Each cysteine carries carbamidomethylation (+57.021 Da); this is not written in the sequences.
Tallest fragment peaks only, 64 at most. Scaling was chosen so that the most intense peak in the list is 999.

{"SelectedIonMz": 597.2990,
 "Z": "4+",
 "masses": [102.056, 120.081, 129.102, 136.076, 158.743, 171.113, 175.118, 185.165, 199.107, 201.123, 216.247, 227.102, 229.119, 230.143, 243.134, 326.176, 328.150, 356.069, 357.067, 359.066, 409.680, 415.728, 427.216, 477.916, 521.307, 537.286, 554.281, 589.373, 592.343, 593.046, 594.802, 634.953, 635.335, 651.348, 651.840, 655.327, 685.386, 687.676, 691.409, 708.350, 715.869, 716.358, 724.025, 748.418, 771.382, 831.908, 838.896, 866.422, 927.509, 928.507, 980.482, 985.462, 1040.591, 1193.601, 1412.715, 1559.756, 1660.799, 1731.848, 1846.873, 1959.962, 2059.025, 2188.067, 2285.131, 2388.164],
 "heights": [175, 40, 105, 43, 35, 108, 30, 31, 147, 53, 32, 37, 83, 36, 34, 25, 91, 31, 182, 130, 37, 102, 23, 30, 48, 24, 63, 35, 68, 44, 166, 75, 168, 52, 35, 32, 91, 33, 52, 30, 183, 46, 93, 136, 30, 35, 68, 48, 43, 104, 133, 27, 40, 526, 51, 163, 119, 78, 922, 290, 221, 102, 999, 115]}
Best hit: TPEVIDATEEIDKDLEEAGRR (almost certain, 99%)
Monoisotopic mass: 2385.1660 Da | Explained intensity: 65% | Bonds covered: 15 of 20 | Source protein: Transcription factor TFIIIB component B'' homolog (BDP1, A6H8Y1) | Protein positions: 915-935 | Protein's organism: Homo sapiens | Order not fixed by the main ion series: K13-D14, L15-E17, A18-R20
Labelled peaks: 102.056 -> imm(E), 171.113 -> a2, 175.118 -> y1, 199.107 -> b2, 201.123 -> internal EV-CO, 227.102 -> internal PE, 229.119 -> internal EV, 230.143 -> y4++, 243.134 -> internal EI, 328.150 -> b3, 415.728 -> y7++, 427.216 -> b4, 537.286 -> y9++, 554.281 -> y14+++, 593.046 -> precursor-NH3++++, 594.802 -> y10++, 651.348 -> y11++, 655.327 -> b6, 708.350 -> b7-H2O, 715.869 -> y12++, 771.382 -> y13-H2O++, 866.422 -> y15++, 980.482 -> y17++, 1412.715 -> y12-H2O, 1559.756 -> y13, 1660.799 -> y14, 1731.848 -> y15, 1846.873 -> y16, 1959.962 -> y17, 2059.025 -> y18, 2188.067 -> y19, 2285.131 -> y20

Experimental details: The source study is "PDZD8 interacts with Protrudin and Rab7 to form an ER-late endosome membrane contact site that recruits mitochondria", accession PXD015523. organism=Homo sapiens. Sample details: strain: HCT116; material: cells; treatment: DSP crosslinking; extract: immunoprecipitation, on-bead tryptic digest. The protein sample was treated with trypsin for digestion. Spectra were acquired on Q Exactive Plus. Where isotope peaks gave a fragment's charge, it was converted to its singly charged m/z.